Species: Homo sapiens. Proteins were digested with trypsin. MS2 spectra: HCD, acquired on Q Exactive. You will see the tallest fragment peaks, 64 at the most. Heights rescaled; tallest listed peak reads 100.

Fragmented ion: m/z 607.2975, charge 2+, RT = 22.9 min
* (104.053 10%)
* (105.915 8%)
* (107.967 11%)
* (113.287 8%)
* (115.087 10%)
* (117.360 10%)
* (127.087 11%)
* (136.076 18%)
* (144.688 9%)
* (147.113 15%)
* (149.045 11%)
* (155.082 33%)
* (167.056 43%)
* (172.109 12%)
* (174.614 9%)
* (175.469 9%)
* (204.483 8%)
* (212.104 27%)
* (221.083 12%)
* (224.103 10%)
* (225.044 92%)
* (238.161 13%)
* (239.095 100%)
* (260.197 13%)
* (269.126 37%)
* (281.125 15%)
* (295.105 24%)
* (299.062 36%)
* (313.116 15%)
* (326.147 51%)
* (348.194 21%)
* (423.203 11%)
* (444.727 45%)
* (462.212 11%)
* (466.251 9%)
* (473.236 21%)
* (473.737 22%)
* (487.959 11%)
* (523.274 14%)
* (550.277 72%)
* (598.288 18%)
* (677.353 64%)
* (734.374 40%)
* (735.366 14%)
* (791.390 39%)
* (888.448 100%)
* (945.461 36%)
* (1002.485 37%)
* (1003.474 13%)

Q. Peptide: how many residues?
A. The peptide has 15 residues.

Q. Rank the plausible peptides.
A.
1. GGPGGPGGPGGPMGR[Label:13C(6)]	99%

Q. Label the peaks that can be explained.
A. 238.161 y2; 466.251 y4; 523.274 y5; 677.353 y7; 734.374 y8; 791.390 y9; 888.448 y10; 444.727 y10++; 945.461 y11; 473.236 y11++; 1002.485 y12; 550.277 y13++; 212.104 b3; 269.126 b4; 326.147 b5; 423.203 b6; 462.212 b7-H2O; 598.288 precursor-H2O++; 127.087 internal GP-CO; 155.082 internal GP; 104.053 imm(M); 473.737 y11++ isotope

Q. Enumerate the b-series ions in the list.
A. b3, b4, b5 and b6.

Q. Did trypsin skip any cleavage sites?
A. No, none.

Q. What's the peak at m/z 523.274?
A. That's y5 at m/z 523.274, in other words the last 5 residues (GPMGR), charge 1+.

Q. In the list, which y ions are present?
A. y2, y4, y5, y7, y8, y9, y10, y11, y12 and y13.